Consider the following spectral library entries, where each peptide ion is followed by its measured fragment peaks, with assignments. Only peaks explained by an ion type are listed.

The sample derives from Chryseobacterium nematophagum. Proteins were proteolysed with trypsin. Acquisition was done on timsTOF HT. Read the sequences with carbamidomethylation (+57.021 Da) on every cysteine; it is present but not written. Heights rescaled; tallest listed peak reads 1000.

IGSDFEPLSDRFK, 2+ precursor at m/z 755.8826
-----
[1510.759, 1000] "precursor",
[862.481, 479] "y7",
[1397.669, 109] "y12",
[991.524, 95] "y8",
[1340.654, 88] "y11",
[1138.593, 72] "y9",
[649.284, 71] "b6",
[450.284, 36] "y3",
[652.341, 35] "y5",
[492.246, 31] "a5",
[373.171, 25] "b4",
[690.333, 23] "y12-H2O++",
[407.159, 21] "GSDF internal",
[520.243, 19] "b5",
[844.470, 18] "y7-H2O",
[1253.611, 16] "y10",
[392.146, 16] "DFE internal",
[765.428, 16] "y6",
[631.279, 15] "b6-H2O"
-----
Assignment confidence: almost certain, 99%

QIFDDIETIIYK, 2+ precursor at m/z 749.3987
-----
[1256.641, 1000] "y10",
[766.434, 777] "y6",
[1109.573, 697] "y9",
[637.396, 400] "y5",
[602.247, 396] "b5-NH3",
[310.175, 370] "y2",
[994.553, 330] "y8",
[715.331, 274] "b6-NH3",
[378.128, 272] "FDD internal",
[601.265, 227] "b5-H2O",
[944.431, 199] "b8-H2O",
[879.524, 179] "y7",
[423.255, 152] "y3",
[844.371, 122] "b7-NH3",
[536.345, 117] "y4",
[1369.708, 106] "y11",
[372.189, 100] "b3-NH3",
[487.221, 69] "b4-NH3",
[1238.643, 68] "y10-H2O",
[214.156, 65] "a2",
[1057.520, 64] "b9-H2O",
[843.386, 57] "b7-H2O",
[1171.606, 53] "b10-NH3",
[1170.606, 51] "b10-H2O",
[459.210, 48] "DIET internal"
-----
Assignment confidence: almost certain, 99%